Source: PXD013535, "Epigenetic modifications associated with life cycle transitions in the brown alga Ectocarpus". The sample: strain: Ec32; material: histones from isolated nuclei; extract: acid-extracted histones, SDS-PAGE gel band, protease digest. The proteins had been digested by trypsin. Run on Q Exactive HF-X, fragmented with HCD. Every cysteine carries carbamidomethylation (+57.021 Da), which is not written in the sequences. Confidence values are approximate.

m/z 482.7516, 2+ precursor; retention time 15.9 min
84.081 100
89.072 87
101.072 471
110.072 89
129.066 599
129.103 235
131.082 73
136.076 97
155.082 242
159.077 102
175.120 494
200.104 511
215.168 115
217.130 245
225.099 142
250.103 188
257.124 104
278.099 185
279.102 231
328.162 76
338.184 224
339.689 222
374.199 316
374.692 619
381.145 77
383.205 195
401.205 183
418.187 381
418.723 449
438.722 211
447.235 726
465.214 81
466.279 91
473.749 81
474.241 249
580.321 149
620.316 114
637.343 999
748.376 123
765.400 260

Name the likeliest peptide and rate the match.
AGAQGNKYR
Match probability: 0.99

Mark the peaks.
immonium K-NH3 (84.081); a2 (101.072); b2 (129.066); immonium Y (136.076); y1 (175.120); b3 (200.104); int GAQ (257.124); b4 (328.162); y2 (338.184); y6-NH3^2+ (374.692); y6^2+ (383.205); y7^2+ (418.723); y8-NH3^2+ (438.722); y8^2+ (447.235); y3 (466.279); precursor-H2O^2+ (473.749); precursor-NH3^2+ (474.241); y4 (580.321); y5-NH3 (620.316); y5 (637.343); y6-NH3 (748.376); y6 (765.400)